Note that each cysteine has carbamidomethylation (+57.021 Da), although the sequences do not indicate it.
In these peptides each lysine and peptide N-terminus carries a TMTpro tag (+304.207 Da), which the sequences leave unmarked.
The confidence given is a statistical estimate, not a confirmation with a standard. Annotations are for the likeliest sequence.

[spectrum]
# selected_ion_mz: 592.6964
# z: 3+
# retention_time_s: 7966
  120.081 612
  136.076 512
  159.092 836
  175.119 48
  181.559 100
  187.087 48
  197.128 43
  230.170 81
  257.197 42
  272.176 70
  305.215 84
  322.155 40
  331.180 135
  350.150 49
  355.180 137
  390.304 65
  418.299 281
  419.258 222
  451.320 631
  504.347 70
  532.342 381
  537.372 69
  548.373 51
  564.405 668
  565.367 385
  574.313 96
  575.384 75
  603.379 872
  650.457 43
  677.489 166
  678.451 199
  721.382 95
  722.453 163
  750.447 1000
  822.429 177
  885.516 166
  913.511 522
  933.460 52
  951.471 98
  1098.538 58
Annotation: 451.320 y1 +K; 564.405 y2 +L; 677.489 y3 +I; 419.258 b1 +N; 532.342 b2 +L; 603.379 b3 +A; 750.447 b4 +F; 913.511 b5 +Y; 504.347 a2; 575.384 a3; 722.453 a4; 885.516 a5; 322.155 internal YW-CO; 350.150 internal YW; 120.081 immonium F; 136.076 immonium Y; 159.092 immonium W; 305.215 whole tag
ID: NLAFYWILK 99%
Modifications: only the fixed ones | Molecular formula: C76[13C]14H136N14[15N]4O18 | Calculated mass: 1775.0631 Da | Explained intensity: 75% | Backbone bonds with an ion: 8 of 8 | Protein: Retinoid-inducible serine carboxypeptidase (SCPEP1, Q9HB40) | Location: 420-428 | Precursor neutral mass: 1775.067 Da

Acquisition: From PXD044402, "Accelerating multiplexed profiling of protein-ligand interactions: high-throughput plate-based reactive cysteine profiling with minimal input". Organism: Homo sapiens. Recorded for this sample: strain: HEK293T; material: cell lysate; extract: DBIA-labelled cysteine peptides, streptavidin enrichment. Digestion of the proteins employed trypsin. Run on Orbitrap Eclipse, fragmented with HCD.